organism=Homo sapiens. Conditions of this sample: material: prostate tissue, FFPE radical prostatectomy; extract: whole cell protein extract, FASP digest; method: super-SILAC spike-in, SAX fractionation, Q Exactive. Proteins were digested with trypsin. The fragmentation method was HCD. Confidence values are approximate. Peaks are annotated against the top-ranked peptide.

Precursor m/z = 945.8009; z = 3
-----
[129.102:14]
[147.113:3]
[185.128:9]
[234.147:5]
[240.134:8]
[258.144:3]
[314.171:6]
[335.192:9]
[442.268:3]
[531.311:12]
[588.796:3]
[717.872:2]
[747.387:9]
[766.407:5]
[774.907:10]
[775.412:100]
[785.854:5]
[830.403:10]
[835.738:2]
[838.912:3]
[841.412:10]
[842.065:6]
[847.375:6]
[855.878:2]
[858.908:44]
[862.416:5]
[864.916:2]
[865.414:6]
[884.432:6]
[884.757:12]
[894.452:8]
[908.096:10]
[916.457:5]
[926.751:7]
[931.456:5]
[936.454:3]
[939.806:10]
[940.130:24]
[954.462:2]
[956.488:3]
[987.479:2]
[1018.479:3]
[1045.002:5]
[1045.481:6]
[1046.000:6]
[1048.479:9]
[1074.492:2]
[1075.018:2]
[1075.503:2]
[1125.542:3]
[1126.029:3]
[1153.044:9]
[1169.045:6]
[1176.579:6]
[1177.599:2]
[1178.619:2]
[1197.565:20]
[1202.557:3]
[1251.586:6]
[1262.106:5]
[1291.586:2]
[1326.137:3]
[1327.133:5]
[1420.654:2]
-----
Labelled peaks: {"y1+ +K": 147.11, "y2+ +S": 234.15, "y3+ +T": 335.19, "y5+ +PV": 531.31, "y7+ +SE": 747.39, "y8+ +D": 862.42, "y10+ +GE": 1048.48, "y11+ +K": 1176.58, "y11++": 588.80, "y12+ +D": 1291.59, "y13+ +E": 1420.65, "y15++ +QK": 838.91, "y18++ +ETE": 1018.48, "y19++ +I": 1075.02, "y20++ +T": 1125.54, "y21++ +S": 1169.05, "y22++ +G": 1197.57, "y23+++ +K": 841.41, "y24++ +E": 1326.14, "b2+ +IA": 185.13, "b3+ +E": 314.17, "b4+ +K": 442.27, "b15++": 830.40, "b16++ +K": 894.45, "b18++ +GE": 987.48, "b19++ +D": 1045.00, "b21++ +SE": 1153.04, "y1-H2O+": 129.10, "prec-H2O+++": 939.81, "prec-NH3+++": 940.13}
Top candidate: IAEKGSTIETEQKEDKGEDSEPVTSK
Conf.: 99%
Other candidates: n/a
Elemental formula: C117H195N31O50
Theoretical neutral mass: 2834.3669 Da
Error: +4.9 ppm
Explained intensity: 42%
Bond coverage: 18 of 25
Precursor neutral mass: 2834.381 Da
Order not fixed by the main ion series: I1-A2, E9-E11, Q12-K13, G17-E18, S20-E21, P22-V23